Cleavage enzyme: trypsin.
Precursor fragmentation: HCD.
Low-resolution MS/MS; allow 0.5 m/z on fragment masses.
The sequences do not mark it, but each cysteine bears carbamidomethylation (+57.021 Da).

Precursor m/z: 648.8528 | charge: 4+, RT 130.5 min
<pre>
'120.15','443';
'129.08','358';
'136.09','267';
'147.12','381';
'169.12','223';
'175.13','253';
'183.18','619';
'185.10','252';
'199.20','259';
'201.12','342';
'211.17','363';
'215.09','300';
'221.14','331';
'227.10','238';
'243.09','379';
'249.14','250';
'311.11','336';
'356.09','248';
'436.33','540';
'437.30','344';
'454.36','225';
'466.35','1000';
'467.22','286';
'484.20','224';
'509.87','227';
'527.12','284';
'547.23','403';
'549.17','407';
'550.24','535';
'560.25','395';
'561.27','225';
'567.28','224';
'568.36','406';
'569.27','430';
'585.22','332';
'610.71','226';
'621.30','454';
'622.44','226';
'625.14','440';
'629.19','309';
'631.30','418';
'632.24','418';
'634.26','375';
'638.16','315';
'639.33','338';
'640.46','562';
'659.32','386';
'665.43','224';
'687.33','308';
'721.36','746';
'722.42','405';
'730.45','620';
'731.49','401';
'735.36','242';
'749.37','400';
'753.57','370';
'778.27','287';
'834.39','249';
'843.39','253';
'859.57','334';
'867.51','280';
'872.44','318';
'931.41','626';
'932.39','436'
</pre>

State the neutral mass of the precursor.
By the relation M = (m/z − 1.00728) × 4, M is 2591.382 Da.

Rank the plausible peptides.
ELLVSQHTVQLVGGLSPLSSPSDTK (confidence 0.99)

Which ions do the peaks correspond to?
- 721.36: y7
- 931.41: y9
- 932.39: y9 M+1
- 568.36: b10^2+
- 722.42: y7 M+1
- 547.23: y5
- 147.12: y1
- 243.09: b2
- 634.26: y6
- 129.08: y1-H2O
- 215.09: a2
- 843.39: y17^2+
- 834.39: y8
- 356.09: b3
- 509.87: y10^2+
- 665.43: b12-H2O^2+

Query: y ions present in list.
y1, y5, y6, y7, y8, y9, y10 and y17.

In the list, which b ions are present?
b2, b3 and b10.

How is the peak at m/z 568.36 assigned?
Identity of m/z 568.36: b10^2+ - the first 10 residues (ELLVSQHTVQ), charge 2+.